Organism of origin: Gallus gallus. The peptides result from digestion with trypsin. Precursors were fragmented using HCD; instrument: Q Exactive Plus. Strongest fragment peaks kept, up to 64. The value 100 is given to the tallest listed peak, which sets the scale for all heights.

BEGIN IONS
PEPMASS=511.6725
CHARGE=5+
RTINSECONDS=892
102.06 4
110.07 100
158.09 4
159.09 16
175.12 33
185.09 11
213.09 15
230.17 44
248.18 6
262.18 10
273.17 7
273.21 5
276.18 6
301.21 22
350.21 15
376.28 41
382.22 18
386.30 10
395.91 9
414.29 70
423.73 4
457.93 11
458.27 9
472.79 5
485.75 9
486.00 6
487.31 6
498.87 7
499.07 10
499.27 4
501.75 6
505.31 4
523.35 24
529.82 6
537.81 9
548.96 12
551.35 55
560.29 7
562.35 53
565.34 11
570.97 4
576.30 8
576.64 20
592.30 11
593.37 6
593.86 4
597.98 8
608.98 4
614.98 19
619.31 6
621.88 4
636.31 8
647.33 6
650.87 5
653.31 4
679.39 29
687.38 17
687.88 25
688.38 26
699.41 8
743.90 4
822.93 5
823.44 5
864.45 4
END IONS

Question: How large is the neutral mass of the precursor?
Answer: It is 2553.326 Da, since (m/z − 1.00728) × 5 gives that value.

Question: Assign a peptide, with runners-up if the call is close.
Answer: [TMT6plex]-ALHPDM[Oxidation]GTDADK[TMT6plex]EHWK[TMT6plex]
Estimated confidence: 99%

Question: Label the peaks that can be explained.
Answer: 376.28 y_1, 562.35 y_2, 699.41 y_3, 350.21 y_3^2, 395.91 y_5^3, 650.87 y_6^2, 457.93 y_7^3, 743.90 y_8^2, 822.93 y_10^2, 548.96 y_10^3, 597.98 y_11^3, 636.31 y_12^3, 301.21 b_1, 414.29 b_2, 551.35 b_3, 276.18 b_3^2, 382.22 b_5^2, 576.30 b_12^3, 619.31 b_13^3, 273.17 y_2-17^2, 273.21 a_1, 386.30 a_2, 523.35 a_3, 498.87 parent-64^5, 185.09 PD-28 internal, 213.09 PD internal, 487.31 K[TMT6plex]E internal, 102.06 E immonium, 110.07 H immonium, 159.09 W immonium, 230.17 intact tag, 499.07 parent-64^5 13C, 499.27 parent-64^5 13C2, 823.44 y_10^2 13C

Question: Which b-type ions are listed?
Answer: b1, b2, b3, b5, b12 and b13.

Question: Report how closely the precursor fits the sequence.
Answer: Expected m/z 511.6724; deviation +0.3 ppm.

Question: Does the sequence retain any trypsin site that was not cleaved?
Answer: No cut occurred after K12, so the count is 1.

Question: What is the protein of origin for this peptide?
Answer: L-lactate dehydrogenase A chain (LDHA, P00340), residues 213 to 228.